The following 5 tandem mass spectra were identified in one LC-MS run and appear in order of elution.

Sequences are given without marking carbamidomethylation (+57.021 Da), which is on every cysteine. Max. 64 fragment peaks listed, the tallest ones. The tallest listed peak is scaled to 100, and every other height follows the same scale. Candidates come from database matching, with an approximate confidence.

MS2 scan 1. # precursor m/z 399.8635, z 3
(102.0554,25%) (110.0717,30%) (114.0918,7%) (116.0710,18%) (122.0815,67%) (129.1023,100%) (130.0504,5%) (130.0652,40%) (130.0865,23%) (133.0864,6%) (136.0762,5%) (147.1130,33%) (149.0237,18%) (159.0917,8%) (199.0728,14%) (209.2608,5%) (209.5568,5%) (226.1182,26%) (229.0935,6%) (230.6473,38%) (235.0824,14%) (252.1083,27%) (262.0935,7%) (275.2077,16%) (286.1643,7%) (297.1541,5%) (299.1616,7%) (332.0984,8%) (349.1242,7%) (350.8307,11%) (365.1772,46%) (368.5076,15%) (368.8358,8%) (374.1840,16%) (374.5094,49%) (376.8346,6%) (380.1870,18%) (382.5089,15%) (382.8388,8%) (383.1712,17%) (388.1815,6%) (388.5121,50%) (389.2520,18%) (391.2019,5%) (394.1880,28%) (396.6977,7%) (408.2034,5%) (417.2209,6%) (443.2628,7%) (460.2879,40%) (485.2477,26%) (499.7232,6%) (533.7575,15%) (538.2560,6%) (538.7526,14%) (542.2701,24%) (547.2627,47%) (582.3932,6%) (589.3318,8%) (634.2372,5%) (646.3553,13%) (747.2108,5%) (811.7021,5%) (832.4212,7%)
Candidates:
1. NNHWGEANKK: firm, 99%
Modified residues: none
Elemental formula: C51H76N18O16
Mass error: +0.0 ppm
Bonds covered: 8 of 9
Annotated peaks:
(102.0554,25%)(E immonium) (110.0717,30%)(H immonium) (114.0918,7%)(none) (116.0710,18%)(none) (122.0815,67%)(none) (129.1023,100%)(y1-H2O) (130.0504,5%)(none) (130.0652,40%)(none) (130.0865,23%)(y1-NH3) (133.0864,6%)(none) (136.0762,5%)(none) (147.1130,33%)(y1) (149.0237,18%)(none) (159.0917,8%)(W immonium) (199.0728,14%)(none) (209.2608,5%)(none) (209.5568,5%)(none) (226.1182,26%)(none) (229.0935,6%)(b2) (230.6473,38%)(y4(2+)) (235.0824,14%)(none) (252.1083,27%)(none) (262.0935,7%)(none) (275.2077,16%)(y2) (286.1643,7%)(y5-H2O(2+)) (297.1541,5%)(none) (299.1616,7%)(none) (332.0984,8%)(none) (349.1242,7%)(b3-NH3) (350.8307,11%)(none) (365.1772,46%)(none) (368.5076,15%)(none) (368.8358,8%)(none) (374.1840,16%)(none) (374.5094,49%)(none) (376.8346,6%)(none) (380.1870,18%)(none) (382.5089,15%)(none) (382.8388,8%)(none) (383.1712,17%)(none) (388.1815,6%)(none) (388.5121,50%)(none) (389.2520,18%)(y3) (391.2019,5%)(none) (394.1880,28%)(parent-NH3(3+)) (396.6977,7%)(none) (408.2034,5%)(y7-NH3(2+)) (417.2209,6%)(none) (443.2628,7%)(y4-NH3) (460.2879,40%)(y4) (485.2477,26%)(y8(2+)) (499.7232,6%)(none) (533.7575,15%)(y9-NH3(2+)) (538.2560,6%)(none) (538.7526,14%)(none) (542.2701,24%)(y9(2+)) (547.2627,47%)(none) (582.3932,6%)(none) (589.3318,8%)(y5) (634.2372,5%)(none) (646.3553,13%)(y6) (747.2108,5%)(none) (811.7021,5%)(none) (832.4212,7%)(none)

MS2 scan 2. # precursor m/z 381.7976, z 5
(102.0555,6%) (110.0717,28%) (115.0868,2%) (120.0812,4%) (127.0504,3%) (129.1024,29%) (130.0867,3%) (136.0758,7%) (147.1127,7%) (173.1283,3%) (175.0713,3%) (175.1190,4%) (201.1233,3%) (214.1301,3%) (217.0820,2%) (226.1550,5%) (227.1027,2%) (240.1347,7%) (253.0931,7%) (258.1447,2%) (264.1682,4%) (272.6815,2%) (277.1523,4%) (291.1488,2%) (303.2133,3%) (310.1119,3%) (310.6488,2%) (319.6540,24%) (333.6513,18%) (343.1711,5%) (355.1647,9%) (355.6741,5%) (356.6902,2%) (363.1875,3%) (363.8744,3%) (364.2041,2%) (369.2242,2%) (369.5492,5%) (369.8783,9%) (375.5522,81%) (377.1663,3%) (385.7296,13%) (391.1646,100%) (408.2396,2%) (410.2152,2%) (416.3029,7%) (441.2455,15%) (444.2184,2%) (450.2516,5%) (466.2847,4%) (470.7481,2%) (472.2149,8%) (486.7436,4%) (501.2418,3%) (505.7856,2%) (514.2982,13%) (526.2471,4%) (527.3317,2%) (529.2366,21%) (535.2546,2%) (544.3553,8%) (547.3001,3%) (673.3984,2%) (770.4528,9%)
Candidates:
1. RGEEGHDPKEPEQLRK: firm, 99%
Modified residues: none
Elemental formula: C79H129N27O28
Mass error: +0.8 ppm
Bonds covered: 13 of 15
Annotated peaks:
(102.0555,6%)(E immonium) (110.0717,28%)(H immonium) (115.0868,2%)(none) (120.0812,4%)(none) (127.0504,3%)(none) (129.1024,29%)(y1-H2O) (130.0867,3%)(y1-NH3) (136.0758,7%)(none) (147.1127,7%)(y1) (173.1283,3%)(none) (175.0713,3%)(none) (175.1190,4%)(none) (201.1233,3%)(none) (214.1301,3%)(b2) (217.0820,2%)(none) (226.1550,5%)(PK internal) (227.1027,2%)(EP internal) (240.1347,7%)(KE-H2O internal) (253.0931,7%)(HD internal) (258.1447,2%)(KE internal) (264.1682,4%)(y4-NH3(2+)) (272.6815,2%)(y4(2+)) (277.1523,4%)(none) (291.1488,2%)(none) (303.2133,3%)(y2) (310.1119,3%)(GHD internal) (310.6488,2%)(none) (319.6540,24%)(none) (333.6513,18%)(b6(2+)) (343.1711,5%)(b3) (355.1647,9%)(none) (355.6741,5%)(none) (356.6902,2%)(none) (363.1875,3%)(none) (363.8744,3%)(none) (364.2041,2%)(none) (369.2242,2%)(none) (369.5492,5%)(none) (369.8783,9%)(none) (375.5522,81%)(y9(3+)) (377.1663,3%)(none) (385.7296,13%)(y6(2+)) (391.1646,100%)(b7(2+)) (408.2396,2%)(none) (410.2152,2%)(none) (416.3029,7%)(none) (441.2455,15%)(y7-H2O(2+)) (444.2184,2%)(a4) (450.2516,5%)(y7(2+)) (466.2847,4%)(none) (470.7481,2%)(none) (472.2149,8%)(b4) (486.7436,4%)(none) (501.2418,3%)(a5) (505.7856,2%)(y8-NH3(2+)) (514.2982,13%)(y8(2+)) (526.2471,4%)(none) (527.3317,2%)(y4-NH3) (529.2366,21%)(b5) (535.2546,2%)(none) (544.3553,8%)(y4) (547.3001,3%)(none) (673.3984,2%)(y5) (770.4528,9%)(y6)

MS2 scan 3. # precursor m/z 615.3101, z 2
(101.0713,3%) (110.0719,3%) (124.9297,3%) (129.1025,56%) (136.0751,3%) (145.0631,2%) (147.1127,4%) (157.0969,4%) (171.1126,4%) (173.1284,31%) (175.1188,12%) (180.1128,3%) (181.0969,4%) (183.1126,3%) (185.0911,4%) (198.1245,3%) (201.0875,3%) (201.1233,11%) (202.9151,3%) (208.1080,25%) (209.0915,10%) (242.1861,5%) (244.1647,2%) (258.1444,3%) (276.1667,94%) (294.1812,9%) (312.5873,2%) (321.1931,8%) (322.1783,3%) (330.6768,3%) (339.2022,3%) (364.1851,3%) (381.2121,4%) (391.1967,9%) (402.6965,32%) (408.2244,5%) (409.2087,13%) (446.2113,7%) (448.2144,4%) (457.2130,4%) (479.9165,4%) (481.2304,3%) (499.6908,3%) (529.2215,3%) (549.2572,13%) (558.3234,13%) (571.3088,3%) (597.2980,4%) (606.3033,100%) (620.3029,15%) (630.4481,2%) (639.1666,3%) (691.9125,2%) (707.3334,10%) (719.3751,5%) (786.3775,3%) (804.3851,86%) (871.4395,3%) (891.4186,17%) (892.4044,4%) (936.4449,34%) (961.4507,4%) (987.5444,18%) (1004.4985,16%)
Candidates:
1. QPLSPSATGDTR: firm, 99%
Modified residues: none
Elemental formula: C50H84N16O20
Mass error: +0.7 ppm
Bonds covered: 10 of 11
Annotated peaks:
(101.0713,3%)(a1) (110.0719,3%)(none) (124.9297,3%)(none) (129.1025,56%)(none) (136.0751,3%)(none) (145.0631,2%)(none) (147.1127,4%)(none) (157.0969,4%)(SP-CO internal) (171.1126,4%)(none) (173.1284,31%)(LS-CO internal) (175.1188,12%)(y1) (180.1128,3%)(none) (181.0969,4%)(none) (183.1126,3%)(LS-H2O internal) (185.0911,4%)(SP internal) (198.1245,3%)(a2) (201.0875,3%)(none) (201.1233,11%)(LS internal) (202.9151,3%)(none) (208.1080,25%)(b2-H2O) (209.0915,10%)(b2-NH3) (242.1861,5%)(none) (244.1647,2%)(none) (258.1444,3%)(none) (276.1667,94%)(y2) (294.1812,9%)(none) (312.5873,2%)(none) (321.1931,8%)(b3-H2O) (322.1783,3%)(b3-NH3) (330.6768,3%)(none) (339.2022,3%)(b3) (364.1851,3%)(none) (381.2121,4%)(none) (391.1967,9%)(y3) (402.6965,32%)(y8(2+)) (408.2244,5%)(b4-H2O) (409.2087,13%)(b4-NH3) (446.2113,7%)(y9(2+)) (448.2144,4%)(y4) (457.2130,4%)(none) (479.9165,4%)(none) (481.2304,3%)(none) (499.6908,3%)(none) (529.2215,3%)(PSATGD internal) (549.2572,13%)(y5) (558.3234,13%)(none) (571.3088,3%)(none) (597.2980,4%)(none) (606.3033,100%)(parent-H2O(2+)) (620.3029,15%)(y6) (630.4481,2%)(none) (639.1666,3%)(none) (691.9125,2%)(none) (707.3334,10%)(y7) (719.3751,5%)(none) (786.3775,3%)(y8-H2O) (804.3851,86%)(y8) (871.4395,3%)(none) (891.4186,17%)(y9) (892.4044,4%)(none) (936.4449,34%)(b10-H2O) (961.4507,4%)(none) (987.5444,18%)(none) (1004.4985,16%)(y10)

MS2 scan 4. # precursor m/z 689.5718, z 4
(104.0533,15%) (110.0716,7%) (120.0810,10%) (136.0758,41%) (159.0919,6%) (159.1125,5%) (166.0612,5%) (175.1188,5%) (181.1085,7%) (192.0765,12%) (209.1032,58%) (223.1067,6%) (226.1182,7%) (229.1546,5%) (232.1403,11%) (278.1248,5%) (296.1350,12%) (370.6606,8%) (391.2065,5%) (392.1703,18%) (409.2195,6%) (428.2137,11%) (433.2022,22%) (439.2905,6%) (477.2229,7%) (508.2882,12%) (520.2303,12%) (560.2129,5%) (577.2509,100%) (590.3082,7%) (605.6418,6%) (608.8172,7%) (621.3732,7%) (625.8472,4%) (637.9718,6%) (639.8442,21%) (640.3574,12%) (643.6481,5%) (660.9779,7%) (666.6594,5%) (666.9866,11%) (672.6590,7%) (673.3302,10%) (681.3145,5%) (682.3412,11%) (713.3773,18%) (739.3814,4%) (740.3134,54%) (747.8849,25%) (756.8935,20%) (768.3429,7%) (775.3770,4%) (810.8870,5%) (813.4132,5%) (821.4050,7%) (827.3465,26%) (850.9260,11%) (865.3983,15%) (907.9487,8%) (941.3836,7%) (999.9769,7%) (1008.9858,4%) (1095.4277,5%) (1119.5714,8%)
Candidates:
1. AHSLVLTDREGVFSMGNNSYGQCGR: firm, 99%
Modified residues: only the fixed ones
Elemental formula: C114H179N37O39S2
Mass error: -0.8 ppm
Bonds covered: 18 of 24
Annotated peaks:
(104.0533,15%)(M immonium) (110.0716,7%)(H immonium) (120.0810,10%)(F immonium) (136.0758,41%)(Y immonium) (159.0919,6%)(none) (159.1125,5%)(none) (166.0612,5%)(none) (175.1188,5%)(y1) (181.1085,7%)(a2) (192.0765,12%)(none) (209.1032,58%)(b2) (223.1067,6%)(none) (226.1182,7%)(none) (229.1546,5%)(none) (232.1403,11%)(y2) (278.1248,5%)(b3-H2O) (296.1350,12%)(b3) (370.6606,8%)(y6(2+)) (391.2065,5%)(b4-H2O) (392.1703,18%)(y3) (409.2195,6%)(b4) (428.2137,11%)(none) (433.2022,22%)(none) (439.2905,6%)(none) (477.2229,7%)(none) (508.2882,12%)(b5) (520.2303,12%)(y4) (560.2129,5%)(none) (577.2509,100%)(y5) (590.3082,7%)(b11(2+)) (605.6418,6%)(none) (608.8172,7%)(none) (621.3732,7%)(b6) (625.8472,4%)(none) (637.9718,6%)(none) (639.8442,21%)(b12(2+)) (640.3574,12%)(none) (643.6481,5%)(b18(3+)) (660.9779,7%)(none) (666.6594,5%)(none) (666.9866,11%)(none) (672.6590,7%)(b19(3+)) (673.3302,10%)(none) (681.3145,5%)(none) (682.3412,11%)(none) (713.3773,18%)(b13(2+)) (739.3814,4%)(none) (740.3134,54%)(y6) (747.8849,25%)(b14-H2O(2+)) (756.8935,20%)(b14(2+)) (768.3429,7%)(none) (775.3770,4%)(none) (810.8870,5%)(none) (813.4132,5%)(b15-H2O(2+)) (821.4050,7%)(none) (827.3465,26%)(y7) (850.9260,11%)(b16(2+)) (865.3983,15%)(none) (907.9487,8%)(b17(2+)) (941.3836,7%)(y8) (999.9769,7%)(b19-NH3(2+)) (1008.9858,4%)(none) (1095.4277,5%)(y10-NH3) (1119.5714,8%)(none)

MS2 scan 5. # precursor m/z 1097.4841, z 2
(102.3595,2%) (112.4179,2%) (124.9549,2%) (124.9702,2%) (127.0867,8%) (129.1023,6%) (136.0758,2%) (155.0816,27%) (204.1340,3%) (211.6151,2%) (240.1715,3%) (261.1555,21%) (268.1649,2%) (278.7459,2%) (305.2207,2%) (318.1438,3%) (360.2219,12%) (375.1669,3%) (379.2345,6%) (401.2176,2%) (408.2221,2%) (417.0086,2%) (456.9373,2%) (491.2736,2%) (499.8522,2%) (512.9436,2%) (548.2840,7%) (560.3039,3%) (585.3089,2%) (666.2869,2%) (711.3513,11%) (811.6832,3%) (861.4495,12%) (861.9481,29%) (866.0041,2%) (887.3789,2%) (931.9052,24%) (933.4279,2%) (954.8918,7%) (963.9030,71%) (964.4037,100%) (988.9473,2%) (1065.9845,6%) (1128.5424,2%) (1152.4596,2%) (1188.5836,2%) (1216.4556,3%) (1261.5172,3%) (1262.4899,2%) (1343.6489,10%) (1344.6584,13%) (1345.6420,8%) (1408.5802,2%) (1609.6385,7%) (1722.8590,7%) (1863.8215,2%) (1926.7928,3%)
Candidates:
1. GPIPGYGSGFSSGGM[Oxidation]DYGMVGGK: firm, 99%
Modified residues: oxidation on M15
Elemental formula: C95H140N24O32S2
Mass error: +1.3 ppm
Bonds covered: 10 of 22
Annotated peaks:
(102.3595,2%)(none) (112.4179,2%)(none) (124.9549,2%)(none) (124.9702,2%)(none) (127.0867,8%)(a2) (129.1023,6%)(y1-H2O) (136.0758,2%)(Y immonium) (155.0816,27%)(b2) (204.1340,3%)(y2) (211.6151,2%)(none) (240.1715,3%)(a3) (261.1555,21%)(y3) (268.1649,2%)(b3) (278.7459,2%)(none) (305.2207,2%)(none) (318.1438,3%)(PGY internal) (360.2219,12%)(y4) (375.1669,3%)(PGYG internal) (379.2345,6%)(none) (401.2176,2%)(none) (408.2221,2%)(none) (417.0086,2%)(none) (456.9373,2%)(none) (491.2736,2%)(none) (499.8522,2%)(none) (512.9436,2%)(none) (548.2840,7%)(y6) (560.3039,3%)(none) (585.3089,2%)(b6) (666.2869,2%)(none) (711.3513,11%)(y7) (811.6832,3%)(none) (861.4495,12%)(none) (861.9481,29%)(none) (866.0041,2%)(none) (887.3789,2%)(none) (931.9052,24%)(y20-CH4SO(2+)) (933.4279,2%)(none) (954.8918,7%)(y20-H2O(2+)) (963.9030,71%)(y20(2+)) (964.4037,100%)(y20(2+)+i) (988.9473,2%)(none) (1065.9845,6%)(none) (1128.5424,2%)(none) (1152.4596,2%)(none) (1188.5836,2%)(none) (1216.4556,3%)(none) (1261.5172,3%)(y13) (1262.4899,2%)(none) (1343.6489,10%)(none) (1344.6584,13%)(none) (1345.6420,8%)(none) (1408.5802,2%)(y14) (1609.6385,7%)(y17) (1722.8590,7%)(none) (1863.8215,2%)(none) (1926.7928,3%)(y20)

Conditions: Organism(s): Homo sapiens. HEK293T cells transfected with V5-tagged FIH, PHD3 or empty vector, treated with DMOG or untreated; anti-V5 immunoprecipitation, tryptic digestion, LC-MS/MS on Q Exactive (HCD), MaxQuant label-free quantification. Sample conditions: strain: HEK293T; medium: DMEM with 10% fetal calf serum and 2 mM glutamine; method: Q Exactive, HCD, label-free. The proteins were cleaved with trypsin. Precursors were fragmented using HCD.